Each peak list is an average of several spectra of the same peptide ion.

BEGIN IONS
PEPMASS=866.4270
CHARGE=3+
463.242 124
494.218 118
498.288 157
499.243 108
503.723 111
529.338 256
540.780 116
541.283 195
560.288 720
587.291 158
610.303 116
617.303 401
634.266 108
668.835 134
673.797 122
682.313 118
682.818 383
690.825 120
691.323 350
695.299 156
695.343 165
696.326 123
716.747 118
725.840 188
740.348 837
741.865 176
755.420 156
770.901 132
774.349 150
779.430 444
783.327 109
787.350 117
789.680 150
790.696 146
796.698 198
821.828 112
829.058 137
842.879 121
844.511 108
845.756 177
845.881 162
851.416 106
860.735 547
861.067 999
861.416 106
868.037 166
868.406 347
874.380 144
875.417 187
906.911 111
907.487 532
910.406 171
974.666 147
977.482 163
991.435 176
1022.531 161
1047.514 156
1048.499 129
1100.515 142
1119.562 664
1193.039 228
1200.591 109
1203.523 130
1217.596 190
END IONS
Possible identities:
1. IVEQGPHDELVM[+15.9949]NPDGAYSQLIR: high, 99%
Calculated mass: 2596.2592 Da
Share of listed intensity explained: 56%
Ions assigned: 529.34 is y4; 779.43 is y6; 907.49 is y8; 1119.56 is y10; 560.29 is y10++; 617.30 is y11++; 690.83 is y12++; 740.35 is y13++; 861.42 is y15++; 1193.04 is y21++; 1217.60 is b11; 682.82 is b12++; 845.88 is b15++; 874.38 is b16++; 991.44 is b18++; 682.31 is y12-NH3++; 910.41 is y16-NH3++; 494.22 is b9-H2O++; 1100.52 is b10-H2O; 860.74 is precursor-NH3+++; 691.32 is internal-PHDELV; 861.07 is precursor-NH3+++ 13C

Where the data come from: The sample was taken from Zea mays. Note that fragmentation was by CID.